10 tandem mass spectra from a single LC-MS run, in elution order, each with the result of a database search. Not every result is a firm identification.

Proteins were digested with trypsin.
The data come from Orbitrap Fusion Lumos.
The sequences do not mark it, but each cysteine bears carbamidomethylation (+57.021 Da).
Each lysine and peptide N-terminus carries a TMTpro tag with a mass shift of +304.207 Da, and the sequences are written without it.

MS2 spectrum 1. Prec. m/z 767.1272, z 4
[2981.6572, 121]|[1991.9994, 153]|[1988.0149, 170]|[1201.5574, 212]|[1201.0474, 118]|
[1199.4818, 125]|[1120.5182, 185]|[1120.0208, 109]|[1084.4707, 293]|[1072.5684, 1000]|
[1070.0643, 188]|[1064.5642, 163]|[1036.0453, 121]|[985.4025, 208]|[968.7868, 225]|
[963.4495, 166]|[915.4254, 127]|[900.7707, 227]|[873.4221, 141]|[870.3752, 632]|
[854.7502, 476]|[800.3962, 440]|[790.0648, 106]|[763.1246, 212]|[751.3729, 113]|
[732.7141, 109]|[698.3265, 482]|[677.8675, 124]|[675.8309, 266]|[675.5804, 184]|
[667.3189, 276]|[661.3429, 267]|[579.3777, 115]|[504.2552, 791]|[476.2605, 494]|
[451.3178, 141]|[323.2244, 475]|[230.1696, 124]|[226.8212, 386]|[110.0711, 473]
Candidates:
  VDGLHYFSD(-h2o)NKDVDGDQTYMR - 20%
  VDGLHYFS(-h2o)DNKDVDGDQTYMR - 15%
Measured neutral mass: 3064.480 Da
What each peak is, taking the likeliest candidate: 110.0711 -> imm H, 661.3429 -> b12³⁺, 698.3265 -> y5, 732.7141 -> b14³⁺, 790.0648 -> b16³⁺, 870.3752 -> y7, 873.4221 -> y12²⁺, 985.4025 -> y8, 1084.4707 -> y9, 1120.5182 -> y16²⁺, 1199.4818 -> y10

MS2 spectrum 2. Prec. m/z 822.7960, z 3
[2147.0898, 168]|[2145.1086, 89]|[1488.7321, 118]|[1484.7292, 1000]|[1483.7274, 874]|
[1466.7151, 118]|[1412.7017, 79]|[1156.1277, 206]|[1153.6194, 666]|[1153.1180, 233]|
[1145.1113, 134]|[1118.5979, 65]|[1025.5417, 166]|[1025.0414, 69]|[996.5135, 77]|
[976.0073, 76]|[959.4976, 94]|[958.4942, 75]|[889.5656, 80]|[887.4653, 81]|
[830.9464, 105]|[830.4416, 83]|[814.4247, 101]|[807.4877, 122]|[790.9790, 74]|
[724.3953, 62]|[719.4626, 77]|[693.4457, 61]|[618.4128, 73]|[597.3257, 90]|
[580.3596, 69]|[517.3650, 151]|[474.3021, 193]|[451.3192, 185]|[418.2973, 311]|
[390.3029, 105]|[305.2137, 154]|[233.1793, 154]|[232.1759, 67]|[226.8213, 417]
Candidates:
  IVTTLGPATDRDN(deam)NLEK - 98%
Modified residues: deamidation on N13; Formula: C94[13C]14H182N24[15N]4O36; Monoisotopic mass: 2465.3623 Da; Measured neutral mass: 2465.366 Da
What each peak is: 305.2137 -> intact tag, 390.3029 -> a1, 418.2973 -> b1, 451.3192 -> y1, 517.3650 -> b2, 580.3596 -> y2, 597.3257 -> y7²⁺, 618.4128 -> b3, 693.4457 -> y3, 719.4626 -> b4, 807.4877 -> y4, 830.4416 -> b13²⁺, 830.9464 -> b13²⁺ isotope, 887.4653 -> b14²⁺, 889.5656 -> b6, 1025.0414 -> y16²⁺, 1025.5417 -> y16²⁺ isotope

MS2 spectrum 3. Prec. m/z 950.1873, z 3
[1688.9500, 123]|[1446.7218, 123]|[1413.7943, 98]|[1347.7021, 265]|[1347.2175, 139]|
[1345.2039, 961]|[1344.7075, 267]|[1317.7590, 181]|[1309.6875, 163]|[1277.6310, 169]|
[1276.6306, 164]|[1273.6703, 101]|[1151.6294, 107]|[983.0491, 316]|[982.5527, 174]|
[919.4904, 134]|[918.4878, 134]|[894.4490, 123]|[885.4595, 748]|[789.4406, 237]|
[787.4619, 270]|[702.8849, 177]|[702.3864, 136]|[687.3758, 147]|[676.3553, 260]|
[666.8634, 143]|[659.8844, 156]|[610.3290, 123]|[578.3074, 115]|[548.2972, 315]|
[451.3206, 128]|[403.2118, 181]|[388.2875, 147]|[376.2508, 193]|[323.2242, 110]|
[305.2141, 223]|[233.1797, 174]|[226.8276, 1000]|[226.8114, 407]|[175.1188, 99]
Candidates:
  AGDQIQ(deam)SGVDAAIKPGNTLPMR - 90%
Modified residues: deamidation on Q6; Formula: C110[13C]14H208N30[15N]4O39S; Monoisotopic mass: 2847.5410 Da; Measured neutral mass: 2847.540 Da
What each peak is: 175.1188 -> y1, 305.2141 -> intact tag, 376.2508 -> b1, 403.2118 -> y3, 548.2972 -> b3, 676.3553 -> b4, 789.4406 -> b5, 885.4595 -> y8, 918.4878 -> b6, 919.4904 -> b6 isotope, 982.5527 -> b14²⁺, 983.0491 -> b14²⁺ isotope, 1276.6306 -> b10, 1277.6310 -> b10 isotope, 1317.7590 -> y9

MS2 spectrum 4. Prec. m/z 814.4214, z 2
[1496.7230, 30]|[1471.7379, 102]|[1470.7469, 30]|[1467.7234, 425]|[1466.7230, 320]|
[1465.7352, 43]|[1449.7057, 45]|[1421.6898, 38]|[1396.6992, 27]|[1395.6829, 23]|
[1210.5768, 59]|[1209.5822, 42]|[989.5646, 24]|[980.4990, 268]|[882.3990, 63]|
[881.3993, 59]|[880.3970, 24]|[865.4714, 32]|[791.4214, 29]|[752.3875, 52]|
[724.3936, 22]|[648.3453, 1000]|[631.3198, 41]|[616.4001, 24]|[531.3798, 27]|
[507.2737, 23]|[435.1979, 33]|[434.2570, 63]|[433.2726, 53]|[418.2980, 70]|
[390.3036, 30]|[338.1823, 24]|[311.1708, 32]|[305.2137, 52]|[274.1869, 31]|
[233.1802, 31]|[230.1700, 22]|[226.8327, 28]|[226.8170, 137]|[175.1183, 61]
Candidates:
  QS(fo)GFLDPVNYR - 85%
Modified residues: formylation on S2; Formula: C67[13C]7H111N17[15N]2O22; Monoisotopic mass: 1626.8327 Da; Measured neutral mass: 1626.828 Da
What each peak is: 175.1183 -> y1, 305.2137 -> intact tag, 311.1708 -> internal PVN, 338.1823 -> y2, 433.2726 -> b1, 435.1979 -> y3-NH3, 631.3198 -> y5-NH3, 648.3453 -> y5, 724.3936 -> a4, 752.3875 -> b4, 865.4714 -> b5, 980.4990 -> b6

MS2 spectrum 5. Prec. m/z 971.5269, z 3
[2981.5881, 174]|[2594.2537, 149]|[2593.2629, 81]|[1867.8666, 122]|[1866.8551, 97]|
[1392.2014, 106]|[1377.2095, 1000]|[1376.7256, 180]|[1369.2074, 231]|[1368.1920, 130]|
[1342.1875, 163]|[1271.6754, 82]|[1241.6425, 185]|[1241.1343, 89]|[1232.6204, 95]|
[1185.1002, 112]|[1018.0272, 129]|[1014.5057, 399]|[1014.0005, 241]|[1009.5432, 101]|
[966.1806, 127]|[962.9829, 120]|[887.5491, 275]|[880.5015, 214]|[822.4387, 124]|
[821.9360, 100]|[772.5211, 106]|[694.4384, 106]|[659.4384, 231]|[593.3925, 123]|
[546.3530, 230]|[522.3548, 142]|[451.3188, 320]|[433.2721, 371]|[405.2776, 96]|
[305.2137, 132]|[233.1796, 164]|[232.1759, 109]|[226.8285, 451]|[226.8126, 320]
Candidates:
  QILLDTYYGREFTEGEVAAK selected as M+1 - 90%
Modified residues: only the fixed ones; Formula: C120[13C]14H209N27[15N]4O40; Monoisotopic mass: 2910.5624 Da; Measured neutral mass: 2911.559 Da (M+1 peak)
What each peak is: 305.2137 -> intact tag, 405.2776 -> a1, 433.2721 -> b1, 451.3188 -> y1, 522.3548 -> y2, 546.3530 -> b2, 593.3925 -> y3, 659.4384 -> b3, 772.5211 -> b4, 887.5491 -> b5

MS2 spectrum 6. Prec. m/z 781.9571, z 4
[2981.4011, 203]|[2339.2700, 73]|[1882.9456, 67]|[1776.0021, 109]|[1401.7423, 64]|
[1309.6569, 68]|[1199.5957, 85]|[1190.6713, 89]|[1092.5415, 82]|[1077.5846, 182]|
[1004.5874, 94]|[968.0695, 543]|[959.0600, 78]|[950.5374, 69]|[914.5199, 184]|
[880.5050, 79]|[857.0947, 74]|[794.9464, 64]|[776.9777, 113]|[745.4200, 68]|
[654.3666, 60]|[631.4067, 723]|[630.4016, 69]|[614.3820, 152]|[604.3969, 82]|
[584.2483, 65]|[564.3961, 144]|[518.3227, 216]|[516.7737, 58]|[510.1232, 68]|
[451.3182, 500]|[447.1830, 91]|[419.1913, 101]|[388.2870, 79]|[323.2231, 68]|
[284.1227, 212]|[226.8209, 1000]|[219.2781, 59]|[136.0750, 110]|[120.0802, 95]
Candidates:
  GGVIPGEYIPAVDKGIQEQ(deam)LK - 50%
  GGVIPGEYIPAVDKGIQ(deam)EQLK - 40%
Measured neutral mass: 3123.799 Da
What each peak is, taking the likeliest candidate: 136.0750 -> imm Y, 284.1227 -> internal PGE, 447.1830 -> internal PGEY, 451.3182 -> y1, 518.3227 -> b3, 564.3961 -> y2, 631.4067 -> b4, 776.9777 -> y8²⁺, 914.5199 -> b7, 950.5374 -> y5, 959.0600 -> y12-H2O²⁺, 968.0695 -> y12²⁺, 1077.5846 -> b8, 1190.6713 -> b9

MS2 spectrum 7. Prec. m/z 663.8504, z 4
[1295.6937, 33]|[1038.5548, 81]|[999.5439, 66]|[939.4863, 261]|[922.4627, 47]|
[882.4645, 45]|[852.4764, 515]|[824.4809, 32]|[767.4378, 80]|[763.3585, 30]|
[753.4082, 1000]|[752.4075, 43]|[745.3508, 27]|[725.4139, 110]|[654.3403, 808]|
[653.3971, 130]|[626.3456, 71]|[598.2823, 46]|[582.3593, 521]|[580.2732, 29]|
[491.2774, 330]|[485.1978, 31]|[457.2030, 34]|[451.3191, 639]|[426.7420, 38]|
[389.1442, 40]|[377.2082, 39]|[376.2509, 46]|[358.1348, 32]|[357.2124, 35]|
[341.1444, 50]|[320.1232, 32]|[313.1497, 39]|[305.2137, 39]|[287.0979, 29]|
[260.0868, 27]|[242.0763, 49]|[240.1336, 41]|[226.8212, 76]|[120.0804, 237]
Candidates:
  ADYVVFN(deam)GSVGSLVGDNAMK - 90%
Modified residues: deamidation on N7; Formula: C105[13C]14H188N24[15N]4O37S; Monoisotopic mass: 2651.3762 Da; Measured neutral mass: 2651.372 Da
What each peak is: 120.0804 -> imm F, 242.0763 -> internal N(deam)GS-H2O, 260.0868 -> internal N(deam)GS, 287.0979 -> internal GDN, 305.2137 -> intact tag, 320.1232 -> internal FN(deam)G, 357.2124 -> internal VGSL, 358.1348 -> internal GDNA, 376.2509 -> b1, 451.3191 -> y1, 491.2774 -> b2, 582.3593 -> y2, 626.3456 -> a3, 653.3971 -> y3, 654.3403 -> b3, 725.4139 -> a4, 753.4082 -> b4, 767.4378 -> y4, 824.4809 -> a5, 852.4764 -> b5, 882.4645 -> y5, 922.4627 -> y6-NH3, 939.4863 -> y6, 999.5439 -> b6, 1038.5548 -> y7, 1295.6937 -> y10

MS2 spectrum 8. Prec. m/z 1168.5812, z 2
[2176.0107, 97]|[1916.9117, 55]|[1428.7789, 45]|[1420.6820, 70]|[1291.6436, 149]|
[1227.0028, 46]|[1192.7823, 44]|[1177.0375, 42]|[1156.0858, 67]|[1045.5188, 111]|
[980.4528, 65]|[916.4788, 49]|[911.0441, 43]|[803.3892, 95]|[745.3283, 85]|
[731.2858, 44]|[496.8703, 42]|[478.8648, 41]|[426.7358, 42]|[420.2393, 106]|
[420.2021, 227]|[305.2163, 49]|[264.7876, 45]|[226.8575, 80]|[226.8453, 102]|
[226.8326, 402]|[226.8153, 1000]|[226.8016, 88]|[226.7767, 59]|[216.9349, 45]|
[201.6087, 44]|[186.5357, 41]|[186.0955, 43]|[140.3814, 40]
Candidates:
  DGYYLEPTILFGQN(deam)NMR - 80%
  DGYYLEPTILFGQ(deam)NNMR - 10%
Measured neutral mass: 2335.148 Da
What each peak is, taking the likeliest candidate: 305.2163 -> intact tag, 420.2021 -> y3, 420.2393 -> b1, 803.3892 -> b4, 916.4788 -> b5, 980.4528 -> y8, 1045.5188 -> b6, 1291.6436 -> y11, 1420.6820 -> y12, 1916.9117 -> y16

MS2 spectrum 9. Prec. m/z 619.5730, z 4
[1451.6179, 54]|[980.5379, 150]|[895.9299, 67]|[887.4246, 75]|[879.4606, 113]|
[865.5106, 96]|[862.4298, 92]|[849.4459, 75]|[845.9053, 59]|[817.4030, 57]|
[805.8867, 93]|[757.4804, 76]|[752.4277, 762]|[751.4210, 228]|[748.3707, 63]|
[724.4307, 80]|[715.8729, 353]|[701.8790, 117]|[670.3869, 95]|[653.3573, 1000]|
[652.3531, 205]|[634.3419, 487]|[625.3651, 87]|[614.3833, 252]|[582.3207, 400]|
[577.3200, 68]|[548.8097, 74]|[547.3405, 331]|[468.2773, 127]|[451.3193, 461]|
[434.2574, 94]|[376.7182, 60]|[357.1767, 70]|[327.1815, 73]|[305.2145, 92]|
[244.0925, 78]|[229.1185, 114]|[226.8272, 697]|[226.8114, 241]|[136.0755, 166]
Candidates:
  YNAVIDQMLEEGTAYK with a sodium ion in place of a proton (+21.982 Da) (unlocalised) - 90%
Measured neutral mass: 2474.263 Da
What each peak is: 136.0755 -> imm Y, 229.1185 -> internal ID, 244.0925 -> internal DQ, 305.2145 -> intact tag, 357.1767 -> internal IDQ, 451.3193 -> y1, 468.2773 -> b1, 582.3207 -> b2, 614.3833 -> y2, 625.3651 -> a3, 653.3573 -> b3, 724.4307 -> a4, 748.3707 -> y10²⁺, 752.4277 -> b4, 805.8867 -> y11²⁺, 862.4298 -> y12²⁺, 865.5106 -> b5, 980.5379 -> b6

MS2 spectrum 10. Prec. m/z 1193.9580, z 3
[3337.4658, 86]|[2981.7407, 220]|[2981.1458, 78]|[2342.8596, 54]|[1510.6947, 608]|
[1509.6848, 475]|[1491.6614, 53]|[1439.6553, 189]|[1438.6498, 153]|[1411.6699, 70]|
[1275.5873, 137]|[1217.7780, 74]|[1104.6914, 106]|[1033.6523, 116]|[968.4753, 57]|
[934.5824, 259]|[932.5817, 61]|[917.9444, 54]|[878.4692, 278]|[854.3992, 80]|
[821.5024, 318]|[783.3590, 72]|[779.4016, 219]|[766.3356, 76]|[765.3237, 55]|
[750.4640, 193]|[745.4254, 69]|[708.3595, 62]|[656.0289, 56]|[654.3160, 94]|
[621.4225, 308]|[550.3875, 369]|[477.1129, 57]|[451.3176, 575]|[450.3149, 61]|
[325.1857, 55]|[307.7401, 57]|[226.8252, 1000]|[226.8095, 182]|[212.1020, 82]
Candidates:
  GMNTAVGD(-h2o)EGGYAPNLGSNAEALAVIAEAVK - 60%
  GMNTAVGDE(-h2o)GGYAPNLGSNAEALAVIAEAVK - 25%
Measured neutral mass: 3578.852 Da
What each peak is, taking the likeliest candidate: 212.1020 -> internal PN, 325.1857 -> internal PNL, 451.3176 -> y1, 550.3875 -> y2, 621.4225 -> y3, 708.3595 -> b4, 750.4640 -> y4, 779.4016 -> b5, 821.5024 -> y5, 878.4692 -> b6, 934.5824 -> y6, 1033.6523 -> y7, 1104.6914 -> y8, 1217.7780 -> y9, 1275.5873 -> b11, 1438.6498 -> b12, 1439.6553 -> b12 isotope, 1491.6614 -> b13-H2O, 1509.6848 -> b13, 1510.6947 -> b13 isotope